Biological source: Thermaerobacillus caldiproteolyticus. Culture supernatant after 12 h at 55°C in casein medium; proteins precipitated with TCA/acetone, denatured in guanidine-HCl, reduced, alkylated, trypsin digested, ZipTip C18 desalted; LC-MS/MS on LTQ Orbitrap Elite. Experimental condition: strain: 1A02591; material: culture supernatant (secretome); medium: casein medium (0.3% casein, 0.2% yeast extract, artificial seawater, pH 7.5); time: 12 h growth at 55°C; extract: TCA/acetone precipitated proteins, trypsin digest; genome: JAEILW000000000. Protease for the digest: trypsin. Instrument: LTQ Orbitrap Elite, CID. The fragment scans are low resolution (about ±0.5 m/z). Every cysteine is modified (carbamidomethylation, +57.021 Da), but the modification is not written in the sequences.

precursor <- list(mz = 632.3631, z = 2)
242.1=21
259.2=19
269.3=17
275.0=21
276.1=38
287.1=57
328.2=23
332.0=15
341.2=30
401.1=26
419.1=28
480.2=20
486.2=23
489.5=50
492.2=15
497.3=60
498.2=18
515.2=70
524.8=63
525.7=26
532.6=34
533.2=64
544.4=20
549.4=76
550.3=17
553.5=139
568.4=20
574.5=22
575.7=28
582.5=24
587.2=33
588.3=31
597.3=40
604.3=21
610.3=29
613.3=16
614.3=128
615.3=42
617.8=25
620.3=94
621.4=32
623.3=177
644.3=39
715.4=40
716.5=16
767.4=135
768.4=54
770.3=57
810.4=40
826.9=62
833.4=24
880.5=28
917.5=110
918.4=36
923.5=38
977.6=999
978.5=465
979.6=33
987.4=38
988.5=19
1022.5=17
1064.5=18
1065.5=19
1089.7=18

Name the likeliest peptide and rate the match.
TGKPIFAGGFIR
Probability: 99%

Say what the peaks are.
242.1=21 ?
259.2=19 ?
269.3=17 ?
275.0=21 ?
276.1=38 ?
287.1=57 b3
328.2=23 ?
332.0=15 ?
341.2=30 ?
401.1=26 ?
419.1=28 ?
480.2=20 ?
486.2=23 ?
489.5=50 ?
492.2=15 ?
497.3=60 b5
498.2=18 b5+i
515.2=70 ?
524.8=63 ?
525.7=26 ?
532.6=34 ?
533.2=64 ?
544.4=20 ?
549.4=76 y5
550.3=17 y5+i
553.5=139 y10^2
568.4=20 ?
574.5=22 ?
575.7=28 ?
582.5=24 ?
587.2=33 ?
588.3=31 ?
597.3=40 ?
604.3=21 ?
610.3=29 ?
613.3=16 ?
614.3=128 ?
615.3=42 ?
617.8=25 ?
620.3=94 y6
621.4=32 y6+i
623.3=177 parent-18^2
644.3=39 b6
715.4=40 b7
716.5=16 b7+i
767.4=135 y7
768.4=54 y7+i
770.3=57 ?
810.4=40 ?
826.9=62 ?
833.4=24 ?
880.5=28 y8
917.5=110 ?
918.4=36 ?
923.5=38 ?
977.6=999 y9
978.5=465 y9+i
979.6=33 ?
987.4=38 ?
988.5=19 ?
1022.5=17 ?
1064.5=18 ?
1065.5=19 ?
1089.7=18 ?

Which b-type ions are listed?
b3, b5, b6 and b7.

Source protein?
Glycerol uptake operon antiterminator regulatory protein (HNR31_001862, A0A7V9Z6U3), residues 145 to 156.